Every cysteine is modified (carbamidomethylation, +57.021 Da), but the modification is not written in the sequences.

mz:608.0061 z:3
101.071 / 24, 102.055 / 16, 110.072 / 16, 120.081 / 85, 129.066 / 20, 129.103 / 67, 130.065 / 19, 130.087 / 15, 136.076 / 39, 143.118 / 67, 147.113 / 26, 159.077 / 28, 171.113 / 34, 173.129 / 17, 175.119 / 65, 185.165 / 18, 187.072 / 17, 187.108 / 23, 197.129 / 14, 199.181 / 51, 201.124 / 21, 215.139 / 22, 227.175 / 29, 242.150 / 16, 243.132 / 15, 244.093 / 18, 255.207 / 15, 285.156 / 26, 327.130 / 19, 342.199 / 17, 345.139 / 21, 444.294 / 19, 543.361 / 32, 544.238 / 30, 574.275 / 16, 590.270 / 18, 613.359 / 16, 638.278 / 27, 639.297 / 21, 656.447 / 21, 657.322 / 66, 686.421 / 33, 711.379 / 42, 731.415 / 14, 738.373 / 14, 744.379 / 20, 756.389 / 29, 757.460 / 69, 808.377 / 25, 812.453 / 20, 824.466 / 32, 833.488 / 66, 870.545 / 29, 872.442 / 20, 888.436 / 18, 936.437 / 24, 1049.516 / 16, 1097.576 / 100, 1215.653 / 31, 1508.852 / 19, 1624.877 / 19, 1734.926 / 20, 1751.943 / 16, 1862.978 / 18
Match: EAHILSSDEALLVVAVR [0.90]
Mods: none; Precursor mass error: -1.7 ppm; Bonds covered: 5 of 16; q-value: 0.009; Species: Trypanosoma brucei; Precursor neutral mass: 1820.996 Da; Order not fixed by the main ion series: E1-S7, D8-L11, V14-V16
Peak identities: 175.119: y1 | 444.294: y4 | 543.361: y5 | 656.447: y6 | 738.373: b7 | 102.055: a1 | 110.072: imm H

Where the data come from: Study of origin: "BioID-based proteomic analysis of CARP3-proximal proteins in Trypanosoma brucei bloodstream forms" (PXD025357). Derived from Trypanosoma brucei. Experimental condition: material: cells; time: bloodstream form. Protein cleavage by trypsin. The instrument was Q Exactive. Multiply charged fragments may be listed at their singly charged m/z, since the data were charge-deconvoluted.